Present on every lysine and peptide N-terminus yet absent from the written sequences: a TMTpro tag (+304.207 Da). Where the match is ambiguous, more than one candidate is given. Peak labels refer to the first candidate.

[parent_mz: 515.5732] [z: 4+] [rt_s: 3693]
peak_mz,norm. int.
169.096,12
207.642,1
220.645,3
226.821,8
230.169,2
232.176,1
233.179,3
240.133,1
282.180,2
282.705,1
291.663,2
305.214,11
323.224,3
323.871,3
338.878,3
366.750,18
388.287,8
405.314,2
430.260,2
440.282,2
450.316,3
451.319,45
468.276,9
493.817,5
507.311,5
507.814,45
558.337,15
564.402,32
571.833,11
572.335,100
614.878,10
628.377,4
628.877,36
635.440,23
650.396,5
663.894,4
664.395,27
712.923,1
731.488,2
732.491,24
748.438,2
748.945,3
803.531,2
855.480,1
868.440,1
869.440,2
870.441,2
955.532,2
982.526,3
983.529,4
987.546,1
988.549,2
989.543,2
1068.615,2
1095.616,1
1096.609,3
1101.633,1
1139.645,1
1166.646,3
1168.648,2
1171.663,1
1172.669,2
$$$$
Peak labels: 169.096: int. AP, 240.133: int. APA, 282.180: int. IAP, 282.705: y2 2+, 305.214: intact tag, 366.750: y4 2+, 440.282: a1, 451.319: y1, 468.276: b1, 507.814: b3 2+, 564.402: y2, 572.335: b4 2+, 628.877: b5 2+, 635.440: y3, 664.395: b6 2+, 712.923: b7 2+, 732.491: y4, 748.438: b8 2+, 748.945: b8 2+ isotope, 803.531: y5
Suggested sequence: YNKEIAPALK (prob. 99%)
Modifications: only the fixed ones
Chemical formula: C77[13C]21H162N16[15N]6O24
Mass error: -1.1 ppm
Backbone bonds with an ion: 8 of 9
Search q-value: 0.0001
Source protein: Large ribosomal subunit protein uL5 (rplE, Q6MJ25)
Observed mass: 2058.264 Da

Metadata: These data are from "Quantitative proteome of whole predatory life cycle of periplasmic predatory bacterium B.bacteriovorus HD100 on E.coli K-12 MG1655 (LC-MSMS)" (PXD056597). Sample origin: Bdellovibrio bacteriovorus HD100. Conditions of this sample: strain: HD100 and K-12 MG1655; material: cell pellet; genotype: wild type; medium: Ca/HEPES buffer. Protease: trypsin. MS/MS acquired on Orbitrap Fusion Lumos.